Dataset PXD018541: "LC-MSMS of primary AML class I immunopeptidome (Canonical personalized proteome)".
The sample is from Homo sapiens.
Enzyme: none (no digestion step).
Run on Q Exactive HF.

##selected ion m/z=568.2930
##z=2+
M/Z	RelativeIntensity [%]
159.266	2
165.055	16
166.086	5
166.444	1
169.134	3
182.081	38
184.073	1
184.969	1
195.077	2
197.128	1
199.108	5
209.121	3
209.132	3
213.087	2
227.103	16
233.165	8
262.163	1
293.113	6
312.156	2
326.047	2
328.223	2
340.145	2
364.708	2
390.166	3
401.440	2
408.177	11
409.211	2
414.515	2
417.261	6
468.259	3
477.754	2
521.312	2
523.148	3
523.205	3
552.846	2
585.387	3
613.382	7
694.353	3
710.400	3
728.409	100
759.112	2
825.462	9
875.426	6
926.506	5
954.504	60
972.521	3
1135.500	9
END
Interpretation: FIRPVDPEY, 0.99
Precursor error: +0.4 ppm | Explained intensity: 82% | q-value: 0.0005 | Observed mass: 1134.571 Da | Order not shown by the fragments: F1-I2, P4-V5
Interpreted peaks:
169.134 PV-CO internal
182.081 y(1)
197.128 PV internal
199.108 PE-CO internal
213.087 DP internal
227.103 PE internal
233.165 a(2)
293.113 y(2)-H2O
312.156 PVD internal
364.708 b(6)(2+)
390.166 y(3)-H2O
408.177 y(3)
409.211 PVDP internal
417.261 b(3)
468.259 RPVD internal
477.754 b(8)(2+)
523.205 y(4)
585.387 a(5)
613.382 b(5)
710.400 b(6)-H2O
728.409 b(6)
825.462 b(7)
875.426 y(7)
926.506 a(8)
954.504 b(8)